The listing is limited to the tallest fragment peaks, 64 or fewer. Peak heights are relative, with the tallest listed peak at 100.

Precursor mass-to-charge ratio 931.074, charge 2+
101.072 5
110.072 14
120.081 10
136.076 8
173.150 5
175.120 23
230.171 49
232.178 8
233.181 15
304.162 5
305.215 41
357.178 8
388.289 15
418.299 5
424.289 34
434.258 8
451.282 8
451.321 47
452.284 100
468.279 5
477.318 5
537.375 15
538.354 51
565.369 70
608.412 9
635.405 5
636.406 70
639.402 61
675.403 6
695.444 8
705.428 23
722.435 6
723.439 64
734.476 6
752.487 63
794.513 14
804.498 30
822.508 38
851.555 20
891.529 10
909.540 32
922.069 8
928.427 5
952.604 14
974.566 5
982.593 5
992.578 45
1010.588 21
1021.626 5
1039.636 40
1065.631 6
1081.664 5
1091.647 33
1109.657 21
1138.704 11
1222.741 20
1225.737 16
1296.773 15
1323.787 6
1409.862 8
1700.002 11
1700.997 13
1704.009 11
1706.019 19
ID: [TMTpro]-FLASVSTVLTSK[TMTpro]
Confidence: 50%
Alternatives: [TMTpro]-FIASVSTVLTSK[TMTpro] (prob. 50%)
These differ only by I and L, which have the same mass.
Assignments under the best match:
  452.284 b1
  636.406 b3
  565.369 b2
  723.439 b4
  752.487 y4
  639.402 y3
  538.354 y2
  451.321 y1
  992.578 b7-H2O
  305.215 cleaved tag
  1039.636 y7
  822.508 b5
  424.289 a1
  1091.647 b8-H2O
  909.540 b6
  804.498 b5-H2O
  705.428 y11^2
  1010.588 b7
  1109.657 b8
  1222.741 b9
  851.555 y5
  1225.737 y9
  1296.773 y10
  537.375 a2
  952.604 y6
  794.513 a5
  1138.704 y8
  120.081 imm F
  891.529 b6-H2O
  608.412 a3
  695.444 a4
  1409.862 y11
  922.069 prec-H2O^2
  1323.787 b10
  734.476 y4-H2O
  1081.664 a8
  982.593 a7
  1021.626 y7-H2O

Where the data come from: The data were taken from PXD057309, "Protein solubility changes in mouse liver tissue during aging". Sample organism: Mus musculus. Sample details: run type: fraction series; material: liver; fraction: 40. Peptides were produced with trypsin as the protease. Instrument used: Orbitrap Exploris 480. Fragmentation used: HCD.